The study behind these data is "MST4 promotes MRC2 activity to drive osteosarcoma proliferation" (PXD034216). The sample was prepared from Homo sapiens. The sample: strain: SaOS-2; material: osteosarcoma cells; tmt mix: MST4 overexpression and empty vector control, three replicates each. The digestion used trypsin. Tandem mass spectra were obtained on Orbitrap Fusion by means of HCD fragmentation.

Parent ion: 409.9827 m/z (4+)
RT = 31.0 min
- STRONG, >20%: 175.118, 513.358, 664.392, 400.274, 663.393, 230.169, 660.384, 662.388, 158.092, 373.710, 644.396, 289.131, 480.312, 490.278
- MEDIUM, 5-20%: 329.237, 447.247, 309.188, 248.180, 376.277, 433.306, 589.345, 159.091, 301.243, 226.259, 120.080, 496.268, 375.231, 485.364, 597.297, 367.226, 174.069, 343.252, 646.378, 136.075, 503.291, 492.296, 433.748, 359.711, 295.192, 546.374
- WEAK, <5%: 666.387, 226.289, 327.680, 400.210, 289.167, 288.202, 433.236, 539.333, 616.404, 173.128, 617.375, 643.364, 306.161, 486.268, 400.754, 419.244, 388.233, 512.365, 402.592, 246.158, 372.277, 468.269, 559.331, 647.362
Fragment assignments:
175.118	y1 +R
288.202	y2 +L
375.231	y3 +S
503.291	y4 +Q
343.252	b1 +(tmt)-L
480.312	b2 +H
617.375	b3 +H
309.188	b3^2+
373.710	b4^2+ +E
447.247	b5^2+ +F
158.092	y1-17
486.268	y4-17
120.080	imm. F
230.169	whole tag
Suggested sequence: (tmt)-LHHEFLQQSLR (confident)
Error: -1.9 ppm
Matched intensity: 32%
Cleavages seen: 9 of 10
Protein: Mediator of RNA polymerase II transcription subunit 23 (MED23, Q9ULK4)
Neutral mass: 1635.902 Da